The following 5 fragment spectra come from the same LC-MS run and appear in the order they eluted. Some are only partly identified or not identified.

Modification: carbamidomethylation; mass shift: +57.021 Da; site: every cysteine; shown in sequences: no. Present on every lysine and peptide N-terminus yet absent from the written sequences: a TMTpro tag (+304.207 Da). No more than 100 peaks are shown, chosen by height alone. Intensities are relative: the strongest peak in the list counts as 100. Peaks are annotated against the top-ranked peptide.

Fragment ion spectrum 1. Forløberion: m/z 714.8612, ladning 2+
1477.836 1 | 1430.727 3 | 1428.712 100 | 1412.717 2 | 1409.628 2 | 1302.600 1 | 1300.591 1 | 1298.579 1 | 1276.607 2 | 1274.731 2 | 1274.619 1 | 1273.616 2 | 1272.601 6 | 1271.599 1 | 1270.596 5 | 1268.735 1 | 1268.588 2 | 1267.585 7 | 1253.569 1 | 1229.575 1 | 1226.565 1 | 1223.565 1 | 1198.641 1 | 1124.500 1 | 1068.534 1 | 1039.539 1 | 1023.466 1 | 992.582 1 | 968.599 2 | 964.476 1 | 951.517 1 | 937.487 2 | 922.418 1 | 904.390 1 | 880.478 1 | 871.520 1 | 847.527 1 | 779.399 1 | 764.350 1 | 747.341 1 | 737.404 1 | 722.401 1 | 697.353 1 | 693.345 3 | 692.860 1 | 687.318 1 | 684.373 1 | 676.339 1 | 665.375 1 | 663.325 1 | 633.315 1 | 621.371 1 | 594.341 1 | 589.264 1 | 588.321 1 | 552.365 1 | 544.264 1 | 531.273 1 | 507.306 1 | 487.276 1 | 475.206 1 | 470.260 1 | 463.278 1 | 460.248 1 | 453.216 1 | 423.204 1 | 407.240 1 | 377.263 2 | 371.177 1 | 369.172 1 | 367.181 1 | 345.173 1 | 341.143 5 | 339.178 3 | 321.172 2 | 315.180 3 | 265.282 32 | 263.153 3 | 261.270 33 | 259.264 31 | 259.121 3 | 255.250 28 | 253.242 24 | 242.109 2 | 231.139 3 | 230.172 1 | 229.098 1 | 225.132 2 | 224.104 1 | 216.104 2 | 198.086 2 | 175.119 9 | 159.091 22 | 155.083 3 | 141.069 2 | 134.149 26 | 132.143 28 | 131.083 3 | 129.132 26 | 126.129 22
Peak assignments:
ion	m/z
y1	175.119
y7	764.350
y9	922.418
y10	1023.466
b2	507.306
b3	594.341
b4	665.375
b5	722.401
b7	880.478
b8	937.487
b9	1068.534
y3-17	475.206
y5-17	589.264
W immonium	159.091
tag reporter	126.129
tag reporter	129.132
tag reporter	132.143
tag reporter	134.149
Likeliest peptide: TTSAGTGGMWR (prob. 0.90)
Modifications: only the fixed ones
Chemical formula: C54[13C]7H98N16[15N]2O19S
Protein's organism: Cricetulus griseus
Stretches of unproven order: T6-G7

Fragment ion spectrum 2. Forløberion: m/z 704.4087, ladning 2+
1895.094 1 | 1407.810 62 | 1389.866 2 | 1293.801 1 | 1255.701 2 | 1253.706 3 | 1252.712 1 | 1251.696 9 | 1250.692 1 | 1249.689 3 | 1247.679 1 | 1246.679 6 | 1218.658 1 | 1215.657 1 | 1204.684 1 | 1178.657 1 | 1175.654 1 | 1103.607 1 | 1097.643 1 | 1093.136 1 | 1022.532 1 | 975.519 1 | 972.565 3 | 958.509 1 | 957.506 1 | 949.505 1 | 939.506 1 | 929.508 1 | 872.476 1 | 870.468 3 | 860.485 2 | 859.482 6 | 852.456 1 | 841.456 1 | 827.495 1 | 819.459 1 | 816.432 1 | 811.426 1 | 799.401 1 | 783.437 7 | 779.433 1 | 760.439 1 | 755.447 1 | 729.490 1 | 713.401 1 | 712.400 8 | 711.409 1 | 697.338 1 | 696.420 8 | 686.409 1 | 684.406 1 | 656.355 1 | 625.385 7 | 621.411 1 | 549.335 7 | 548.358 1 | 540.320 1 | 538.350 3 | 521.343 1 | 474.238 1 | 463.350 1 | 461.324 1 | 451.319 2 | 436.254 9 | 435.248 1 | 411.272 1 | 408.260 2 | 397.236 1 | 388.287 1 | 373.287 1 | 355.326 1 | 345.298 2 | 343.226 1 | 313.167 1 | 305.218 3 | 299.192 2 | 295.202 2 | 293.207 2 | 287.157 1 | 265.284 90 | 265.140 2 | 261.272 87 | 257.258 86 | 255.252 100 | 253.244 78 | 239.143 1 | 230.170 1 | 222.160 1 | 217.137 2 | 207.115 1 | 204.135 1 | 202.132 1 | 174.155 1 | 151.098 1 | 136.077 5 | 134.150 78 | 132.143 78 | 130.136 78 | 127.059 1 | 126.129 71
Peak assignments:
ion	m/z
y1	451.319
y2	538.350
y3	625.385
y4	696.420
y5	859.482
y6	972.565
b1	436.254
b2	549.335
b3	712.400
b4	783.437
b5	870.468
b6	957.506
b5-18	852.456
a1	408.260
a2	521.343
a3	684.406
a4	755.447
a6	929.508
precursor	1407.810
Y immonium	136.077
tag reporter	126.129
tag reporter	130.136
tag reporter	132.143
tag reporter	134.150
b3 M+1	713.401
y5 M+1	860.485
b6 M+1	958.509
Likeliest peptide: MIYASSK (prob. 0.90)
Modifications: only the fixed ones
Chemical formula: C51[13C]14H108N10[15N]4O17S
Stretches of unproven order: none

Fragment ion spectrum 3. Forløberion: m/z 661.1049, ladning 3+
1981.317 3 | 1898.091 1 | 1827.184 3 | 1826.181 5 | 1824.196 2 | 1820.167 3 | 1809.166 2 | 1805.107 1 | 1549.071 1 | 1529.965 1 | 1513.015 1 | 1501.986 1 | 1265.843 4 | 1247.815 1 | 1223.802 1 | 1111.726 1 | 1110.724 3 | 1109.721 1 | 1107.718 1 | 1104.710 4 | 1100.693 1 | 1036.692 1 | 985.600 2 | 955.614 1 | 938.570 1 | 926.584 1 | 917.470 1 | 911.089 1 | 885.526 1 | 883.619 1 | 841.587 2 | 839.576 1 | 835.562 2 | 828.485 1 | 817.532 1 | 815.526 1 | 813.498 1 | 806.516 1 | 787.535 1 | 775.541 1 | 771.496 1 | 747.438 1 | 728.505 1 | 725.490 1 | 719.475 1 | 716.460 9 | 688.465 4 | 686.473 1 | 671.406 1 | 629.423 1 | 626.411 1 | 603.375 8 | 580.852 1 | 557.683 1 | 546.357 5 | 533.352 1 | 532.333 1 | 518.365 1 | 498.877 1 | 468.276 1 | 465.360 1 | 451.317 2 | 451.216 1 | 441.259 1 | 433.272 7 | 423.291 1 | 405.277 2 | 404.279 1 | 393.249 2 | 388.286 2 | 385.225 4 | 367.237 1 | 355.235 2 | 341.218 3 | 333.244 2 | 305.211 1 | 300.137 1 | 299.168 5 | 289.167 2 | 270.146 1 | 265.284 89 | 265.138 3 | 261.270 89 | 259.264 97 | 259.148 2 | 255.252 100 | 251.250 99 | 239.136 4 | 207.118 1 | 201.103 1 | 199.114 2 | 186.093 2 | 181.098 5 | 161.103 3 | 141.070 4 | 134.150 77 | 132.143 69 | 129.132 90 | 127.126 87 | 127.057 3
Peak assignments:
ion	m/z
y1	451.317
y2	883.619
y6	1265.843
b1	433.272
b2	546.357
b3	603.375
b4	716.460
b7	985.600
y6-18	1247.815
a1	405.277
a2	518.365
a4	688.465
whole tag	305.211
tag reporter	127.126
tag reporter	129.132
tag reporter	132.143
tag reporter	134.150
Likeliest peptide: QLGLPTALKK (prob. 0.90)
Modifications: only the fixed ones
Chemical formula: C73[13C]21H164N16[15N]6O22
Stretches of unproven order: P5-A7

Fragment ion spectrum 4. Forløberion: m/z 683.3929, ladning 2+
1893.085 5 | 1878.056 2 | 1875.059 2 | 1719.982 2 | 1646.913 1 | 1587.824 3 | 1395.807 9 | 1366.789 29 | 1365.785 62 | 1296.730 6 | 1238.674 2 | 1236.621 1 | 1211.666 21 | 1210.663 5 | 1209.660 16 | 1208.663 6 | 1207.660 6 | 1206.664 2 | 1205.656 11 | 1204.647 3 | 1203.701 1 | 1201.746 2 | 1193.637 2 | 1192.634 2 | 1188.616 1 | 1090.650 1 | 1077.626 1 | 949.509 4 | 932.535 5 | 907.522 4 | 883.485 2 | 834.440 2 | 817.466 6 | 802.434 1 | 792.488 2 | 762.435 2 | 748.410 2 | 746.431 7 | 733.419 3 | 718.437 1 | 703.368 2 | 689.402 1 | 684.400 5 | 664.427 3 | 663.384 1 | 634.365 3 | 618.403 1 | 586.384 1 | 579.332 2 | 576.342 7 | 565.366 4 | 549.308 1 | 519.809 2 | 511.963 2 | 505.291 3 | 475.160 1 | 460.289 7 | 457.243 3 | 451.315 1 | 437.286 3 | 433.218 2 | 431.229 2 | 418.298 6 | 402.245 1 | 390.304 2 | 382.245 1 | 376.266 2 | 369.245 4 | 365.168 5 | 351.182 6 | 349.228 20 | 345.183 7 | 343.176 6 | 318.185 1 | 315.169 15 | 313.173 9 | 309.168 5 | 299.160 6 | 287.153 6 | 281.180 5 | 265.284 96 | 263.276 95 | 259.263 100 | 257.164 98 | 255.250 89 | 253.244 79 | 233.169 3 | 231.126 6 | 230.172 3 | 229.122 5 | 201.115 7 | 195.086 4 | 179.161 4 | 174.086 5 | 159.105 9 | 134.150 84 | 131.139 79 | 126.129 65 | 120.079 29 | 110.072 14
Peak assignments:
ion	m/z
y3	402.245
y4	549.308
y6	748.410
y8	932.535
b2	505.291
b4	746.431
b5	817.466
b7	1077.626
a4	718.437
F immonium	120.079
tag reporter	126.129
tag reporter	131.139
tag reporter	134.150
Likeliest peptide: EALQAFLNR (prob. 0.90)
Modifications: only the fixed ones
Chemical formula: C55[13C]7H101N15[15N]2O17
Stretches of unproven order: N8-R9

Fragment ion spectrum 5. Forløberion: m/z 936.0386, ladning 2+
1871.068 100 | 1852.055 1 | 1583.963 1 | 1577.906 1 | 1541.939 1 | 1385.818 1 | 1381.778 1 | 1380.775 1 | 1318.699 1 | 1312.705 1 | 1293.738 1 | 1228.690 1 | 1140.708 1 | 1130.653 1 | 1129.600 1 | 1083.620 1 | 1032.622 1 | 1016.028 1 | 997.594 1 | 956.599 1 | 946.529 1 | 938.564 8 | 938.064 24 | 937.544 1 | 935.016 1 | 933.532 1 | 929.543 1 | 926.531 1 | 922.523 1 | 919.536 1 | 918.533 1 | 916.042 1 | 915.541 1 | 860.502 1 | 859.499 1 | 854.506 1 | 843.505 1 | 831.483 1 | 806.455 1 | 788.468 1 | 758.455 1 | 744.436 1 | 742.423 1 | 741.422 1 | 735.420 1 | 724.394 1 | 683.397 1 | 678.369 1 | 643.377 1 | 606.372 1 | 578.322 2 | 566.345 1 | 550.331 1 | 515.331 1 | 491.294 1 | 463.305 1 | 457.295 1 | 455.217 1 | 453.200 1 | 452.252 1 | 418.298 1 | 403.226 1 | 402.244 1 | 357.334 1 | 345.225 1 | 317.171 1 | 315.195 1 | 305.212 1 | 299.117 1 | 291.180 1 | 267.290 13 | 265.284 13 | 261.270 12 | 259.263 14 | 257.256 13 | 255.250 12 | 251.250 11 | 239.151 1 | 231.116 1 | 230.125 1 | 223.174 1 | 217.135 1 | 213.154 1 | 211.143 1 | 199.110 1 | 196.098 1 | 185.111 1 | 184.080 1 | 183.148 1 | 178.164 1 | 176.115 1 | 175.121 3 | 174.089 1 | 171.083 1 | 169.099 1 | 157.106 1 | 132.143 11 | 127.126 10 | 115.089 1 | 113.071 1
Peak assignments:
ion	m/z
y1	175.121
y3	402.244
y4	515.331
y6	741.422
y7	854.506
y10	1083.620
y12	1293.738
y13	1380.775
b1	491.294
b2	578.322
b4	788.468
b5	859.499
b6	946.529
b8	1130.653
y6-17	724.394
a1	463.305
a2	550.331
a6	918.533
precursor	1871.068
whole tag	305.212
tag reporter	127.126
tag reporter	132.143
y6 M+1	742.423
b5 M+1	860.502
a6 M+1	919.536
y13 M+1	1381.778
Likeliest peptide: WSPIASALPELVQR (prob. 0.60)

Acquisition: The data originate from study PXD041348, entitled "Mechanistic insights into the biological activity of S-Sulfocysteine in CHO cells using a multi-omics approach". The sample was sourced from Cricetulus griseus. Experimental condition: run type: fraction series; strain: CHO-K1 GS; material: cells; extract: tryptic peptides, high pH reversed-phase fraction; fraction: fraction 4. Enzyme used for proteolysis: trypsin. These spectra were measured on timsTOF Pro.